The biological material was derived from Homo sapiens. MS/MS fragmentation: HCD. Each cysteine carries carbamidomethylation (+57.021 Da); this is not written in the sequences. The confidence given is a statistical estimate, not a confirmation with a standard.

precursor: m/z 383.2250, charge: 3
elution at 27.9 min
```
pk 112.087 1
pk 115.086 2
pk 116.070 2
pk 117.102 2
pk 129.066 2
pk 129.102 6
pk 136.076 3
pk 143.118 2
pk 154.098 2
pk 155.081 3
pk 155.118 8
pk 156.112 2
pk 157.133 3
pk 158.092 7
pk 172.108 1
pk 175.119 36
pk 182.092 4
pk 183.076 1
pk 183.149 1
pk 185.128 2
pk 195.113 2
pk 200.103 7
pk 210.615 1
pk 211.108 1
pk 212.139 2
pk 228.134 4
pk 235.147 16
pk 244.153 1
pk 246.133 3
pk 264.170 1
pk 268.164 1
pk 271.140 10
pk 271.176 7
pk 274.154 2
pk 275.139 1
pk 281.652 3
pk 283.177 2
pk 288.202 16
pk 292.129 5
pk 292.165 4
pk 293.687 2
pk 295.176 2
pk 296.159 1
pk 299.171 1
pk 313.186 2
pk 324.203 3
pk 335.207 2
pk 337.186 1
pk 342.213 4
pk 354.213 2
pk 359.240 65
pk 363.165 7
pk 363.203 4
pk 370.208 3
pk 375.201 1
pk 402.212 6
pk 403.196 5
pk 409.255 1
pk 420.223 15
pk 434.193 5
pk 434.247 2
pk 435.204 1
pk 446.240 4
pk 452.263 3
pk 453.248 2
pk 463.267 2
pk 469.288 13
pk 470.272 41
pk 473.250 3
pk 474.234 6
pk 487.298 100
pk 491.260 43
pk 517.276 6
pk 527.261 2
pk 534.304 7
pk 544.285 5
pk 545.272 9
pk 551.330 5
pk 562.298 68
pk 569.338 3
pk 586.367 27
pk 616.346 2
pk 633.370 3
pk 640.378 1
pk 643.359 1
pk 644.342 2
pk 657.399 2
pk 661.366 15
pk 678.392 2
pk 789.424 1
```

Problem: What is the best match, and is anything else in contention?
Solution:
#1 KYQAAVQALR | 99%

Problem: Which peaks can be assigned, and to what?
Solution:
y1 175.12
y2 288.20
y3 359.24
y4 487.30
y4²⁺ 244.15
y5 586.37
y5²⁺ 293.69
y6 657.40
b2 292.17
b3 420.22
b3²⁺ 210.62
b4 491.26
b4²⁺ 246.13
b5 562.30
b5²⁺ 281.65
b6 661.37
b7 789.42
y1-NH3 158.09
y2-NH3 271.18
y3-NH3 342.21
y4-H2O 469.29
y4-NH3 470.27
y5-NH3 569.34
y6-NH3 640.38
b2-H2O 274.15
b2-NH3 275.14
b3-H2O 402.21
b3-NH3 403.20
b4-H2O 473.25
b4-NH3 474.23
b5-H2O 544.29
b5-NH3 545.27
b6-H2O 643.36
b6-NH3 644.34
a2 264.17
a4 463.27
a5 534.30
a6 633.37
AL-CO internal 157.13
QA-CO internal 172.11
AL internal 185.13
QA internal 200.10
VQ internal 228.13
QAA internal 271.14
YQ internal 292.13
AVQ internal 299.17
QAL internal 313.19
YQA internal 363.17
QAAV internal 370.21
imm. R-NH3 112.09
imm. Y 136.08

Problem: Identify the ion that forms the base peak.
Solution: The peak at m/z 487.298 belongs to y4, i.e. the last 4 residues (QALR), charge 1+.